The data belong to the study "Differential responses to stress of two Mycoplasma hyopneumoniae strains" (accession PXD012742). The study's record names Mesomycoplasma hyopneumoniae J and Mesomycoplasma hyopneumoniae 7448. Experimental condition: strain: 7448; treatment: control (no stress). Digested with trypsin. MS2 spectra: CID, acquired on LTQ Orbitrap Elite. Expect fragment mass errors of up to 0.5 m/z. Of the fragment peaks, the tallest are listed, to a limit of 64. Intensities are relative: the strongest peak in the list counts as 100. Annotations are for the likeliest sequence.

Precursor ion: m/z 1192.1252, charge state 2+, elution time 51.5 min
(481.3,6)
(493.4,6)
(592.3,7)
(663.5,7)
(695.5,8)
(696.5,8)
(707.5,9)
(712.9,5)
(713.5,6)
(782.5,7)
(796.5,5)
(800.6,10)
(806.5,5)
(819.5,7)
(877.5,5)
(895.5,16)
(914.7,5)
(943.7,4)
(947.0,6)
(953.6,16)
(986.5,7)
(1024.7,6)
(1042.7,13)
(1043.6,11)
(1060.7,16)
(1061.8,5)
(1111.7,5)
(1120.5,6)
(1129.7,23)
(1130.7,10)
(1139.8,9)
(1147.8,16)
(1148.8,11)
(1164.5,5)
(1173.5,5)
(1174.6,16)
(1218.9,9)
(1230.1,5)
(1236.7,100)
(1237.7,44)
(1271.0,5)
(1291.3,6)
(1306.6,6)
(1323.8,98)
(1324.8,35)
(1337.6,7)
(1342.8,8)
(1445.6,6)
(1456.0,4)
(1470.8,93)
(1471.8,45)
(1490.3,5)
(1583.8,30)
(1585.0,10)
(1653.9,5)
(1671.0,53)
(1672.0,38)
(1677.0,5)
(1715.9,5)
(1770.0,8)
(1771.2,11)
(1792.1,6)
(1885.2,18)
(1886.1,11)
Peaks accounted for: 493.4 (y5), 592.3 (y6), 707.5 (y7), 806.5 (y8), 953.6 (y9), 1139.8 (y11), 1236.7 (y12), 1323.8 (y13), 1470.8 (y14), 1583.8 (y15), 1671.0 (y16), 1770.0 (y17), 1885.2 (y18), 713.5 (b7), 800.6 (b8), 1060.7 (b10), 1147.8 (b11), 1677.0 (b16), 1792.1 (b17), 1653.9 (y16-17), 481.3 (b5-18), 695.5 (b7-18), 782.5 (b8-18), 895.5 (b9-18), 1042.7 (b10-18), 1129.7 (b11-18), 1061.8 (b10 isotope), 1148.8 (b11 isotope), 1237.7 (y12 isotope), 1324.8 (y13 isotope), 1471.8 (y14 isotope), 1672.0 (y16 isotope), 1771.2 (y17 isotope), 1886.1 (y18 isotope)
Hits:
#1 LGQTVDVSIFSPGEFVDVTGTSK, 0.90
Mods: none; Formula: C106H167N25O37; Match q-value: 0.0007; Protein match: Large ribosomal subunit protein uL3 (rplC, Q4AAE0); Residues: 90-112; Species: Mesomycoplasma hyopneumoniae; Precursor neutral mass: 2382.236 Da